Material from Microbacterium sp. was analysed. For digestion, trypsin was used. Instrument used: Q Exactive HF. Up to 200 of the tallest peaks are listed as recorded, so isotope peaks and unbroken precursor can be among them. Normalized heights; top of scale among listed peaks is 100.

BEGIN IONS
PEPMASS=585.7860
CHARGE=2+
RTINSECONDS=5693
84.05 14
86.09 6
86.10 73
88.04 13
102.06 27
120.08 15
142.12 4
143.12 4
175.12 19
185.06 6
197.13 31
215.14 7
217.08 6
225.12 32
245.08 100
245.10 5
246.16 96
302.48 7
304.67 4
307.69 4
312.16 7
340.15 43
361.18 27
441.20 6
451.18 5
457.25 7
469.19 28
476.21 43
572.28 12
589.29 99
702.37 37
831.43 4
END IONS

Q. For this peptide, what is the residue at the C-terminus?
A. R, that is, arginine.

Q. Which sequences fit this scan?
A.
1. (-17.03)-QLDEIIDDAR, 99%

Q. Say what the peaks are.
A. a1 = 84.05, L/I immonium = 86.10, D immonium = 88.04, E immonium = 102.06, y1 = 175.12, a2 = 197.13, int DE-CO = 217.08, b2 = 225.12, int DE = 245.08, y2 = 246.16, a3 = 312.16, b3 = 340.15, y3 = 361.18, a4 = 441.20, b4-H2O = 451.18, b4 = 469.19, y4 = 476.21, y5 = 589.29, y6 = 702.37, y7 = 831.43

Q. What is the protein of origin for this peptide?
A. DNA starvation/stationary phase protection protein (NMQ05_11965, A0ACD4B2L5, Microbacterium maritypicum), residues 71 to 80; number of other genes with the same peptide: 2.